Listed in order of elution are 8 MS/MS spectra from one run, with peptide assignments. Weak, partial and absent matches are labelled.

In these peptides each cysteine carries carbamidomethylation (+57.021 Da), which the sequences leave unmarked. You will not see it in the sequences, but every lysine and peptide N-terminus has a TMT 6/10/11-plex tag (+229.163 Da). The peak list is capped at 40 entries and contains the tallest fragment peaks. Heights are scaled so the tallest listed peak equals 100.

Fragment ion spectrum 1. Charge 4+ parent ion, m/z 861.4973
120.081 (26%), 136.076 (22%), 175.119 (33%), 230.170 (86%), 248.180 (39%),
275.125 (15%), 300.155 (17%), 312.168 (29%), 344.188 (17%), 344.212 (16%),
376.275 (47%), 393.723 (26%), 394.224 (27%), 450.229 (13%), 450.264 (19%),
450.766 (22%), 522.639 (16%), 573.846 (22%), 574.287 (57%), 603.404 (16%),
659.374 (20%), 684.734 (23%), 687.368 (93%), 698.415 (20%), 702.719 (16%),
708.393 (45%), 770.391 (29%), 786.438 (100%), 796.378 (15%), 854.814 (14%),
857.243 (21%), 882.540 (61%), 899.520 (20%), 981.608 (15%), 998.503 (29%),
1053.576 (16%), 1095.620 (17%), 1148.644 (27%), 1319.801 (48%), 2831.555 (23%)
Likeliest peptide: NFLTTAIRPHGIFGPRDPQLVPILIEAAR selected as M+1 [60%]
Peak annotations:
120.081 (26%) <imm(F)>, 136.076 (22%) <unknown>, 175.119 (33%) <y1>, 230.170 (86%) <tag ion>, 248.180 (39%) <unknown>,
275.125 (15%) <unknown>, 300.155 (17%) <unknown>, 312.168 (29%) <unknown>, 344.188 (17%) <unknown>, 344.212 (16%) <b1>,
376.275 (47%) <unknown>, 393.723 (26%) <unknown>, 394.224 (27%) <unknown>, 450.229 (13%) <unknown>, 450.264 (19%) <unknown>,
450.766 (22%) <unknown>, 522.639 (16%) <unknown>, 573.846 (22%) <b8²⁺>, 574.287 (57%) <unknown>, 603.404 (16%) <unknown>,
659.374 (20%) <unknown>, 684.734 (23%) <unknown>, 687.368 (93%) <unknown>, 698.415 (20%) <unknown>, 702.719 (16%) <unknown>,
708.393 (45%) <b17³⁺>, 770.391 (29%) <unknown>, 786.438 (100%) <unknown>, 796.378 (15%) <unknown>, 854.814 (14%) <unknown>,
857.243 (21%) <unknown>, 882.540 (61%) <y8>, 899.520 (20%) <unknown>, 981.608 (15%) <y9>, 998.503 (29%) <unknown>,
1053.576 (16%) <b17-NH3²⁺>, 1095.620 (17%) <unknown>, 1148.644 (27%) <y21²⁺>, 1319.801 (48%) <y12>, 2831.555 (23%) <unknown>

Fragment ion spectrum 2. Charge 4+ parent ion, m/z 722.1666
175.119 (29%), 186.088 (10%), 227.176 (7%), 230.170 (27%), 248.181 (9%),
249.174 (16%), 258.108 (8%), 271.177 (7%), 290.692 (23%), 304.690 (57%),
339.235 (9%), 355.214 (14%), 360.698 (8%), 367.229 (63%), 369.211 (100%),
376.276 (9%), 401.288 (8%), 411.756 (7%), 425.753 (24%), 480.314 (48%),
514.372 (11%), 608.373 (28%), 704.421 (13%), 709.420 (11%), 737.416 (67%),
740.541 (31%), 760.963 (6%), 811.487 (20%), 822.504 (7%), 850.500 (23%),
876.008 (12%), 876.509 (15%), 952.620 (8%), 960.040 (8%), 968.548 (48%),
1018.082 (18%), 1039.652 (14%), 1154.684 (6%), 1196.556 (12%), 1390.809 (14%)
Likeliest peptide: HLQELVGQETLPRDSPDLLLLLR selected as M+1 [99%]
Modifications: only the fixed ones
Intensity explained: 91%
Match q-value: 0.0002
Protein: Negative elongation factor B (NELFB, Q8WX92)
Organism: Homo sapiens
Peak annotations:
175.119 (29%) <y1>, 186.088 (10%) <GQ internal>, 227.176 (7%) <LL internal>, 230.170 (27%) <tag ion>, 248.181 (9%) <unknown>,
249.174 (16%) <y4-NH3²⁺>, 258.108 (8%) <QE internal>, 271.177 (7%) <y2-NH3>, 290.692 (23%) <unknown>, 304.690 (57%) <b3²⁺>,
339.235 (9%) <a1>, 355.214 (14%) <unknown>, 360.698 (8%) <b4-NH3²⁺>, 367.229 (63%) <b1>, 369.211 (100%) <b4²⁺>,
376.276 (9%) <unknown>, 401.288 (8%) <y3>, 411.756 (7%) <unknown>, 425.753 (24%) <b5²⁺>, 480.314 (48%) <b2>,
514.372 (11%) <y4>, 608.373 (28%) <b3>, 704.421 (13%) <y12²⁺>, 709.420 (11%) <a4>, 737.416 (67%) <b4>,
740.541 (31%) <y6>, 760.963 (6%) <y13²⁺>, 811.487 (20%) <y14²⁺>, 822.504 (7%) <a5>, 850.500 (23%) <b5>,
876.008 (12%) <y15²⁺>, 876.509 (15%) <y15²⁺ iso1>, 952.620 (8%) <y8>, 960.040 (8%) <y17-NH3²⁺>, 968.548 (48%) <y17²⁺>,
1018.082 (18%) <y18²⁺>, 1039.652 (14%) <y9>, 1154.684 (6%) <y10>, 1196.556 (12%) <unknown>, 1390.809 (14%) <y12-NH3>

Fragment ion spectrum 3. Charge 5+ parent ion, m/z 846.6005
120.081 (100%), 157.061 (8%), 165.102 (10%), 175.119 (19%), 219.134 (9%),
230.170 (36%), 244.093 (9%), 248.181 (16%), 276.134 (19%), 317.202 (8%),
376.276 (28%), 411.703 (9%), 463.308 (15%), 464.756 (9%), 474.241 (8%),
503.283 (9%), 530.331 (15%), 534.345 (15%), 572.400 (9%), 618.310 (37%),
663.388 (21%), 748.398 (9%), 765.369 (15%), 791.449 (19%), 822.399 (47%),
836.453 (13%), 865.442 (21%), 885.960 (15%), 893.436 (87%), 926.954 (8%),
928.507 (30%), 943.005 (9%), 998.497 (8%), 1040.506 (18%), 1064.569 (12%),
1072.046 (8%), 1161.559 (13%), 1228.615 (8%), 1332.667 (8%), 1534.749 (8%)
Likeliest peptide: SWDFGAFQSSSATDSSMEEIFQHLM(ox)AYHQEASK selected as M+2 [70%]; or SWDFGAFQSSSATDSSM(ox)EEIFQHLMAYHQEASK selected as M+2 [20%]
The fragments leave the site open.
Protein: Interferon-induced GTP-binding protein Mx1 (MX1, P20591)
Organism: Homo sapiens
Peak annotations for the leading candidate:
120.081 (100%) <imm(F)>, 157.061 (8%) <unknown>, 165.102 (10%) <unknown>, 175.119 (19%) <unknown>, 219.134 (9%) <unknown>,
230.170 (36%) <tag ion>, 244.093 (9%) <unknown>, 248.181 (16%) <unknown>, 276.134 (19%) <FQ internal>, 317.202 (8%) <b1>,
376.276 (28%) <y1>, 411.703 (9%) <unknown>, 463.308 (15%) <y2>, 464.756 (9%) <y6²⁺>, 474.241 (8%) <unknown>,
503.283 (9%) <b2>, 530.331 (15%) <unknown>, 534.345 (15%) <y3>, 572.400 (9%) <unknown>, 618.310 (37%) <b3>,
663.388 (21%) <y4>, 748.398 (9%) <unknown>, 765.369 (15%) <unknown>, 791.449 (19%) <y5>, 822.399 (47%) <b5>,
836.453 (13%) <unknown>, 865.442 (21%) <a6>, 885.960 (15%) <unknown>, 893.436 (87%) <b6>, 926.954 (8%) <unknown>,
928.507 (30%) <y6>, 943.005 (9%) <unknown>, 998.497 (8%) <unknown>, 1040.506 (18%) <b7>, 1064.569 (12%) <unknown>,
1072.046 (8%) <unknown>, 1161.559 (13%) <unknown>, 1228.615 (8%) <unknown>, 1332.667 (8%) <unknown>, 1534.749 (8%) <unknown>

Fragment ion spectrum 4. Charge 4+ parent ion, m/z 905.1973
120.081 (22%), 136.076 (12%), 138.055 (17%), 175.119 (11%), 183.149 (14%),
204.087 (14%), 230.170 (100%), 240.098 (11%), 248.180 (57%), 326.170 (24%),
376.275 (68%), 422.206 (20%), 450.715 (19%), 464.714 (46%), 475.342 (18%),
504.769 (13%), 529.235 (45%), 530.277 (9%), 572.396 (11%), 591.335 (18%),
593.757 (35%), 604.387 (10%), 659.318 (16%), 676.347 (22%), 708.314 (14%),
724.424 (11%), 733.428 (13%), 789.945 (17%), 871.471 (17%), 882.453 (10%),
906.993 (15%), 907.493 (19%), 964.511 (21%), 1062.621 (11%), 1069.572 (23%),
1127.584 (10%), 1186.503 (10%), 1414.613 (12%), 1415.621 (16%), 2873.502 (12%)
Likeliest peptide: EGNEM(ox)EGEELDPLDAYMEEVKEEVK selected as M+2 [98%]
Modifications: oxidation on M5
Intensity explained: 50%
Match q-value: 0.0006
Protein: Probable ATP-dependent RNA helicase DDX46 (DDX46, Q7L014)
Organism: Homo sapiens
Peak annotations:
120.081 (22%) <unknown>, 136.076 (12%) <imm(Y)>, 138.055 (17%) <unknown>, 175.119 (11%) <unknown>, 183.149 (14%) <unknown>,
204.087 (14%) <unknown>, 230.170 (100%) <tag ion>, 240.098 (11%) <unknown>, 248.180 (57%) <unknown>, 326.170 (24%) <LDP internal>,
376.275 (68%) <y1>, 422.206 (20%) <unknown>, 450.715 (19%) <unknown>, 464.714 (46%) <unknown>, 475.342 (18%) <y2>,
504.769 (13%) <unknown>, 529.235 (45%) <unknown>, 530.277 (9%) <b3>, 572.396 (11%) <unknown>, 591.335 (18%) <unknown>,
593.757 (35%) <unknown>, 604.387 (10%) <y3>, 659.318 (16%) <b4>, 676.347 (22%) <unknown>, 708.314 (14%) <unknown>,
724.424 (11%) <y8²⁺>, 733.428 (13%) <y4>, 789.945 (17%) <y9²⁺>, 871.471 (17%) <y10²⁺>, 882.453 (10%) <unknown>,
906.993 (15%) <y11²⁺>, 907.493 (19%) <y11²⁺ iso1>, 964.511 (21%) <y12²⁺>, 1062.621 (11%) <unknown>, 1069.572 (23%) <y14²⁺>,
1127.584 (10%) <unknown>, 1186.503 (10%) <b9-CH4SO>, 1414.613 (12%) <b11-CH4SO>, 1415.621 (16%) <b11-CH4SO iso1>, 2873.502 (12%) <unknown>

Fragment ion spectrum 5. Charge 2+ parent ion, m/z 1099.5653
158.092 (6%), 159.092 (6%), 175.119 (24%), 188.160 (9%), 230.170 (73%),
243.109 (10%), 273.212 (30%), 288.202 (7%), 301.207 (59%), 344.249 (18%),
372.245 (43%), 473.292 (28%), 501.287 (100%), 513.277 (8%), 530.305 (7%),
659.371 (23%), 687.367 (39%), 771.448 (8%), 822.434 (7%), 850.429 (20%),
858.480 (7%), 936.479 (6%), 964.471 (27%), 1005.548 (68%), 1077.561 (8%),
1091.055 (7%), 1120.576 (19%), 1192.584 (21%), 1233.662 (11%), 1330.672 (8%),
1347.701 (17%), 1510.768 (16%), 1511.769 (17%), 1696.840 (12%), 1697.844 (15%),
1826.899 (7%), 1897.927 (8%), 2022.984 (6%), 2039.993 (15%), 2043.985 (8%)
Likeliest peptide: AAEWYNIDFSLQNQLR selected as M+1 [99%]
Modifications: only the fixed ones
Intensity explained: 93%
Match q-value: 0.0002
Protein: Protein flightless-1 homolog (FLII, Q13045)
Organism: Homo sapiens
Peak annotations:
158.092 (6%) <y1-NH3>, 159.092 (6%) <imm(W)>, 175.119 (24%) <y1>, 188.160 (9%) <unknown>, 230.170 (73%) <tag ion>,
243.109 (10%) <QN internal>, 273.212 (30%) <a1>, 288.202 (7%) <y2>, 301.207 (59%) <b1>, 344.249 (18%) <a2>,
372.245 (43%) <b2>, 473.292 (28%) <a3>, 501.287 (100%) <b3>, 513.277 (8%) <y4-NH3>, 530.305 (7%) <y4>,
659.371 (23%) <a4>, 687.367 (39%) <b4>, 771.448 (8%) <y6>, 822.434 (7%) <a5>, 850.429 (20%) <b5>,
858.480 (7%) <y7>, 936.479 (6%) <a6>, 964.471 (27%) <b6>, 1005.548 (68%) <y8>, 1077.561 (8%) <b7>,
1091.055 (7%) <unknown>, 1120.576 (19%) <y9>, 1192.584 (21%) <b8>, 1233.662 (11%) <y10>, 1330.672 (8%) <y11-NH3>,
1347.701 (17%) <y11>, 1510.768 (16%) <y12>, 1511.769 (17%) <y12 iso1>, 1696.840 (12%) <y13>, 1697.844 (15%) <y13 iso1>,
1826.899 (7%) <unknown>, 1897.927 (8%) <unknown>, 2022.984 (6%) <unknown>, 2039.993 (15%) <unknown>, 2043.985 (8%) <unknown>

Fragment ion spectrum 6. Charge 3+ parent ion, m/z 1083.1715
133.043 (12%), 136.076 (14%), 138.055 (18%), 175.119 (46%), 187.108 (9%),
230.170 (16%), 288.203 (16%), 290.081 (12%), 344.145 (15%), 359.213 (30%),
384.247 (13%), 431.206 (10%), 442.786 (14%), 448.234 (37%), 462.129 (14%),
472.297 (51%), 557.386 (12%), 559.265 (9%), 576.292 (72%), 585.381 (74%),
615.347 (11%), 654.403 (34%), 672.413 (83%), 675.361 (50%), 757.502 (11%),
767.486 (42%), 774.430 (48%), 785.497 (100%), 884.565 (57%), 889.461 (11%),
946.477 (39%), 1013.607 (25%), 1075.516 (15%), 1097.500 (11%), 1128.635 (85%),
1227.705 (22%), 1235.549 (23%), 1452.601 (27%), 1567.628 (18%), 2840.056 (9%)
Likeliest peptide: ELISLVEDVSSNYDGCCEGDVVQCIR selected as M+2 [95%]
Modifications: only the fixed ones
Intensity explained: 94%
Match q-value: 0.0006
Protein: Afamin (AFM, P43652)
Organism: Homo sapiens
Peak annotations:
133.043 (12%) <imm(C(cam))>, 136.076 (14%) <imm(Y)>, 138.055 (18%) <unknown>, 175.119 (46%) <y1>, 187.108 (9%) <VS internal>,
230.170 (16%) <tag ion>, 288.203 (16%) <y2>, 290.081 (12%) <CE internal>, 344.145 (15%) <VED internal>, 359.213 (30%) <b1>,
384.247 (13%) <unknown>, 431.206 (10%) <y3-NH3>, 442.786 (14%) <unknown>, 448.234 (37%) <y3>, 462.129 (14%) <CEGD internal>,
472.297 (51%) <b2>, 557.386 (12%) <a3>, 559.265 (9%) <y4-NH3>, 576.292 (72%) <y4>, 585.381 (74%) <b3>,
615.347 (11%) <unknown>, 654.403 (34%) <b4-H2O>, 672.413 (83%) <b4>, 675.361 (50%) <y5>, 757.502 (11%) <a5>,
767.486 (42%) <b5-H2O>, 774.430 (48%) <y6>, 785.497 (100%) <b5>, 884.565 (57%) <b6>, 889.461 (11%) <y7>,
946.477 (39%) <y8>, 1013.607 (25%) <b7>, 1075.516 (15%) <y9>, 1097.500 (11%) <unknown>, 1128.635 (85%) <b8>,
1227.705 (22%) <b9>, 1235.549 (23%) <y10>, 1452.601 (27%) <y12>, 1567.628 (18%) <y13>, 2840.056 (9%) <unknown>

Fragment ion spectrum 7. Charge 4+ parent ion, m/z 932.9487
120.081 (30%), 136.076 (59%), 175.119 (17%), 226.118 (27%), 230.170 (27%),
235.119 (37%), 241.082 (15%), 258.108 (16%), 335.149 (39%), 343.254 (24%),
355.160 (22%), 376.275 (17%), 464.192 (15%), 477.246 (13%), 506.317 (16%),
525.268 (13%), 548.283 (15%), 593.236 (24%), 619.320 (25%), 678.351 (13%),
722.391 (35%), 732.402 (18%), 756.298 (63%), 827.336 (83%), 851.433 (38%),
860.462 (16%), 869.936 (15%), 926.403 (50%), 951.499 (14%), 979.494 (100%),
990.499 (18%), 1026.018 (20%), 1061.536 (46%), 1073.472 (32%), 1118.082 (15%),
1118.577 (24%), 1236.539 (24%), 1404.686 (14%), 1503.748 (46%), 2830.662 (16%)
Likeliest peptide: LYSEEQPQEAVPHLEAALQEYFVAYEECR selected as M+1 [95%]
Modifications: only the fixed ones
Intensity explained: 90%
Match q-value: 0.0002
Protein: Prolyl 3-hydroxylase 1 (P3H1, Q32P28)
Organism: Homo sapiens
Peak annotations:
120.081 (30%) <imm(F)>, 136.076 (59%) <imm(Y)>, 175.119 (17%) <y1>, 226.118 (27%) <QP internal>, 230.170 (27%) <tag ion>,
235.119 (37%) <PH internal>, 241.082 (15%) <unknown>, 258.108 (16%) <EQ internal>, 335.149 (39%) <y2>, 343.254 (24%) <b1>,
355.160 (22%) <EQP internal>, 376.275 (17%) <unknown>, 464.192 (15%) <y3>, 477.246 (13%) <PHLE internal>, 506.317 (16%) <b2>,
525.268 (13%) <PQEAV internal>, 548.283 (15%) <PHLEA internal>, 593.236 (24%) <y4>, 619.320 (25%) <PHLEAA internal>, 678.351 (13%) <unknown>,
722.391 (35%) <b4>, 732.402 (18%) <unknown>, 756.298 (63%) <y5>, 827.336 (83%) <y6>, 851.433 (38%) <b5>,
860.462 (16%) <unknown>, 869.936 (15%) <unknown>, 926.403 (50%) <y7>, 951.499 (14%) <a6>, 979.494 (100%) <b6>,
990.499 (18%) <b15²⁺>, 1026.018 (20%) <b16²⁺>, 1061.536 (46%) <b17²⁺>, 1073.472 (32%) <y8>, 1118.082 (15%) <b18²⁺>,
1118.577 (24%) <b18²⁺ iso1>, 1236.539 (24%) <y9>, 1404.686 (14%) <b10>, 1503.748 (46%) <b11>, 2830.662 (16%) <unknown>

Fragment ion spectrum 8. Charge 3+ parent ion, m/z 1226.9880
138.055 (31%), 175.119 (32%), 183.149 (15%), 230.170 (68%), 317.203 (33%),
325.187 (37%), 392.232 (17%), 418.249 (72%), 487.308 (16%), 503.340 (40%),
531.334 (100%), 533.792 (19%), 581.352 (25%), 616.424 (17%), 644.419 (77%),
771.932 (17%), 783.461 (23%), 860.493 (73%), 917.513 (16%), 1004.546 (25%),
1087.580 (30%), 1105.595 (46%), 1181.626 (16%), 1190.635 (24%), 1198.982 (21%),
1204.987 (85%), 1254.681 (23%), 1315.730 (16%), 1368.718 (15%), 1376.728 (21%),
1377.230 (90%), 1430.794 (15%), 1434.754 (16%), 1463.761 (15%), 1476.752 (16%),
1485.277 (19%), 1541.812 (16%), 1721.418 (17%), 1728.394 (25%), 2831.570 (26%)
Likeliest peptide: STLITDGSTPINLFNTAFGLLGM(ox)GPEGQPLGRR selected as M+3 [85%]
Modifications: oxidation on M23
Intensity explained: 59%
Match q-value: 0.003
Protein: Major vault protein (MVP, Q14764)
Organism: Homo sapiens
Peak annotations:
138.055 (31%) <unknown>, 175.119 (32%) <y1>, 183.149 (15%) <unknown>, 230.170 (68%) <tag ion>, 317.203 (33%) <b1>,
325.187 (37%) <PIN internal>, 392.232 (17%) <y7²⁺>, 418.249 (72%) <b2>, 487.308 (16%) <unknown>, 503.340 (40%) <a3>,
531.334 (100%) <b3>, 533.792 (19%) <y10²⁺>, 581.352 (25%) <y5-NH3>, 616.424 (17%) <a4>, 644.419 (77%) <b4>,
771.932 (17%) <unknown>, 783.461 (23%) <y7>, 860.493 (73%) <b6>, 917.513 (16%) <b7>, 1004.546 (25%) <b8>,
1087.580 (30%) <b9-H2O>, 1105.595 (46%) <b9>, 1181.626 (16%) <unknown>, 1190.635 (24%) <unknown>, 1198.982 (21%) <unknown>,
1204.987 (85%) <unknown>, 1254.681 (23%) <unknown>, 1315.730 (16%) <b11>, 1368.718 (15%) <unknown>, 1376.728 (21%) <unknown>,
1377.230 (90%) <unknown>, 1430.794 (15%) <unknown>, 1434.754 (16%) <unknown>, 1463.761 (15%) <unknown>, 1476.752 (16%) <unknown>,
1485.277 (19%) <unknown>, 1541.812 (16%) <unknown>, 1721.418 (17%) <unknown>, 1728.394 (25%) <unknown>, 2831.570 (26%) <unknown>

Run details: Organism: Homo sapiens. Experimental condition: material: lung tissue; clinical group: never-smoker lung adenocarcinoma without EGFR or ALK alteration; extract: tryptic peptides, high-pH reversed-phase fraction, global proteome; fraction: 2. Proteolysis: trypsin. Setup: Q Exactive, HCD.